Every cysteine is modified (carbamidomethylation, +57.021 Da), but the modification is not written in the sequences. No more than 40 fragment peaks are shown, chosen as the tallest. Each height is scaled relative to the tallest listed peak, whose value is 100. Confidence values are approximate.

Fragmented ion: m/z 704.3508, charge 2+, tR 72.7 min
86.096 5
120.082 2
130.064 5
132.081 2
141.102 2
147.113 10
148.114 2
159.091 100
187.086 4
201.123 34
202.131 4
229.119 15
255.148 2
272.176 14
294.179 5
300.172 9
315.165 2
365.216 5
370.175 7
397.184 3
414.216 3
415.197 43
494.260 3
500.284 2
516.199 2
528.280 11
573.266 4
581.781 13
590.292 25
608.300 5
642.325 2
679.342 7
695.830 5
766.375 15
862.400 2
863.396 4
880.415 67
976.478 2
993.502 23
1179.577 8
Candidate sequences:
  DIWLNSANEAFK - 99%
PTMs: none; Elemental formula: C64H94N16O20; Calculated monoisotopic mass: 1406.6830 Da; Intensity explained: 93%; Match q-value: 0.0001
Assignments: 86.096 (L/I immonium), 120.082 (F immonium), 147.113 (y1+), 159.091 (W immonium), 201.123 (a2+), 229.119 (b2+), 272.176 (int(IW-CO)), 294.179 (y2+), 300.172 (int(IW)), 315.165 (int(LNS)), 365.216 (y3+), 397.184 (b3-H2O+), 414.216 (int(WLN)), 415.197 (b3+), 494.260 (y4+), 500.284 (a4+), 528.280 (b4+), 581.781 (y10-NH3++), 590.292 (y10++), 608.300 (y5+), 642.325 (b5+), 679.342 (y6+), 695.830 (precursor-NH3++), 766.375 (y7+), 862.400 (y8-H2O+), 863.396 (y8-NH3+), 880.415 (y8+), 976.478 (y9-NH3+), 993.502 (y9+), 1179.577 (y10+)

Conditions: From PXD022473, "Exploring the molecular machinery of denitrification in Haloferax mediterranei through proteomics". The analysed material came from Haloferax mediterranei ATCC 33500. Sample conditions: strain: R-4 (ATCC 33500); material: membrane fraction (detergent micelles); genotype: wild type; treatment: anaerobic with 50 mM nitrate (denitrifying); time: 6 days anaerobic incubation; medium: 20% salt water with 0.5% yeast extract; extract: Triton X-100 solubilised membrane proteins; method: reversed-phase peptide LC, positive ESI QTOF, Auto MS/MS. Proteins were proteolysed with trypsin. The peptide ions were fragmented by CID.